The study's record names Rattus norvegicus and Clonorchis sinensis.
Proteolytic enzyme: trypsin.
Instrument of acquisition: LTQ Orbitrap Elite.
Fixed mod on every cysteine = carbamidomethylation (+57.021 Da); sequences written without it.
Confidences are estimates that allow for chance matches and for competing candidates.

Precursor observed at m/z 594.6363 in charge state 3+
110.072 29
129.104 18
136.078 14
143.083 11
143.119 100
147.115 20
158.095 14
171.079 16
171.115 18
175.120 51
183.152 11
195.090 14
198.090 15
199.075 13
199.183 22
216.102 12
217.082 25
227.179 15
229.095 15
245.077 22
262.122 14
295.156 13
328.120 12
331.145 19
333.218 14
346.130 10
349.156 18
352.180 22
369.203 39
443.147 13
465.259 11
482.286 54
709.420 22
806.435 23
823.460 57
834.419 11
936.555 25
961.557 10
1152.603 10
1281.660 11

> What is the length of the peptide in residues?
Length: 16 residues.

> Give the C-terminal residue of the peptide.
It is arginine (R).

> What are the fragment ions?
110.072 = imm H | 143.119 = a_2 | 158.095 = y_1-NH3 | 171.115 = b_2 | 175.120 = y_1 | 195.090 = int GH | 198.090 = int NT-H2O | 199.075 = int TD-H2O | 199.183 = int IL-CO | 216.102 = int NT | 217.082 = int TD | 227.179 = int IL | 229.095 = int NN | 245.077 = int DE | 295.156 = y_2-NH3 | 346.130 = int TDE | 352.180 = y_3-NH3 | 369.203 = y_3 | 465.259 = y_4-NH3 | 482.286 = y_4 | 709.420 = y_6 | 806.435 = y_7-NH3 | 823.460 = y_7 | 936.555 = y_8 | 1152.603 = y_10 | 1281.660 = y_11

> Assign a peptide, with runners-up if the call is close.
GLNTDEDTINNILGHR
Probability: 0.99

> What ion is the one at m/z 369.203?
m/z 369.203 is due to y_3, that is, the last 3 residues (GHR), charge 1+.

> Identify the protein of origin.
Annexin A7 (CSKR_102291, A0A419PK59, Clonorchis sinensis), residues 40 to 55; it is shared, with other genes numbering 1.

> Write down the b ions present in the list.
b2.

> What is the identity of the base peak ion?
m/z 143.119, ion a_2, the first 2 residues (GL), charge 1+, minus CO.